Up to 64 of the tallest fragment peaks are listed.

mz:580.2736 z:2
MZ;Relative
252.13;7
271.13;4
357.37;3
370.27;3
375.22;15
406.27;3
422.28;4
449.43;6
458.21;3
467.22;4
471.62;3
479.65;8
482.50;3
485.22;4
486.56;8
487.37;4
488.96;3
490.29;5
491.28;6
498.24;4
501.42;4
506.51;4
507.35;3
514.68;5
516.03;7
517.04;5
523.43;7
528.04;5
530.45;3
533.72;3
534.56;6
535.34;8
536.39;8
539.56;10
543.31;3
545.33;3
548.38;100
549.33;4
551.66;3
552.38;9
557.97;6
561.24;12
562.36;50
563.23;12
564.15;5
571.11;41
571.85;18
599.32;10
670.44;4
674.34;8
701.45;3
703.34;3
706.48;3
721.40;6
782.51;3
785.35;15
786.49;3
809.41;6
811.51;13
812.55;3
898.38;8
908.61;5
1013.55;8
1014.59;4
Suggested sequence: GGSM[Oxidation]HIADLDK
Assignment confidence: confident, 99%
Alternatives: -
Modifications: oxidation on M4
Elemental formula: C47H78N14O18S
Calculated monoisotopic mass: 1158.5339 Da
Mass error: -1.1 ppm
Intensity explained: 29%
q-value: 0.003
Protein: Acetoin:2,6-dichlorophenolindophenol oxidoreductase subunit alpha (acoA, O31404)
Observed mass: 1158.533 Da
Order not shown by the fragments: G1-S3
Peaks accounted for: prec-18(2+) 571.11, y3 375.22, b8 785.35, y7 811.51, y5 561.24, b6 599.32, y6 674.34, y8(2+) 479.65, b10 1013.55, b9 898.38, y4 490.29, b10 iso1 1014.59, b7 670.44, b8 iso1 786.49, y7 iso1 812.55

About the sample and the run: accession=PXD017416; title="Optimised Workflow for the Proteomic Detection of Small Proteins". Organism(s): Bacillus subtilis subsp. subtilis str. 168. The peptides result from digestion with trypsin. Note that fragmentation was by CID. Expect fragment mass errors of up to 0.5 m/z.